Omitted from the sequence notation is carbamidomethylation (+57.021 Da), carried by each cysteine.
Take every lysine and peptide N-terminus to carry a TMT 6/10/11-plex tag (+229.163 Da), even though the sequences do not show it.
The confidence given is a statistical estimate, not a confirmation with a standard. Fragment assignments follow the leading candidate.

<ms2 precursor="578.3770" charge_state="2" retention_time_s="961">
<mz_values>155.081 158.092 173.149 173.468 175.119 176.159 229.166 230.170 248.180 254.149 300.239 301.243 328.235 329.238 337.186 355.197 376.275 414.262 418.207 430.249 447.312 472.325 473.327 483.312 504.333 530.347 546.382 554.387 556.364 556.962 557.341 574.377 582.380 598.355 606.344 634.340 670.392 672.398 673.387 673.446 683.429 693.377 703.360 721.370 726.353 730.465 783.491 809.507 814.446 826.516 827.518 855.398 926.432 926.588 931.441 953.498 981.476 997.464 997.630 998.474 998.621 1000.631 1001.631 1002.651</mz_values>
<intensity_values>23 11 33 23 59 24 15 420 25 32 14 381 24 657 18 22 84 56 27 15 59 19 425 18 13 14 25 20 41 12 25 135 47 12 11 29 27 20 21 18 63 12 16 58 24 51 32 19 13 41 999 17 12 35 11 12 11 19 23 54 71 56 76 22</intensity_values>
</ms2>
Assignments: 376.275 y1, 473.327 y2, 574.377 y3, 673.446 y4, 730.465 y5, 827.518 y6, 414.262 y6^2, 329.238 b1, 483.312 b3, 582.380 b4, 683.429 b5, 556.364 y3-H2O, 809.507 y6-H2O, 301.243 a1, 554.387 a4, 155.081 int PG, 254.149 int PGV, 355.197 int PGVT, 230.170 cleaved tag
Interpretation: VPGVTPK (0.99)
Elemental formula: C48[13C]8H96N10[15N]2O13; Mass error: -3.0 ppm; Bond coverage: 6 of 6; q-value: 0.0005; Residues whose order the peaks leave open: none

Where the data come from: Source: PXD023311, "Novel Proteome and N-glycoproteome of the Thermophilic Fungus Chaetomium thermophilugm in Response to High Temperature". The biological material was derived from Thermochaetoides thermophila. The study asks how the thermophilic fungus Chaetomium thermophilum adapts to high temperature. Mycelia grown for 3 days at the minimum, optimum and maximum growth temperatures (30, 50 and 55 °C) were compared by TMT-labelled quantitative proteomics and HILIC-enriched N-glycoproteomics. Conditions of this sample: strain: CGMCC 3.17990; material: mycelium; medium: CCM medium; time: 3 days growth; temperature: 30, 50 and 55 °C mixed in one TMT set; fraction: 5. Proteins were subjected to digestion with trypsin. Spectra were recorded on Q Exactive Plus using HCD fragmentation.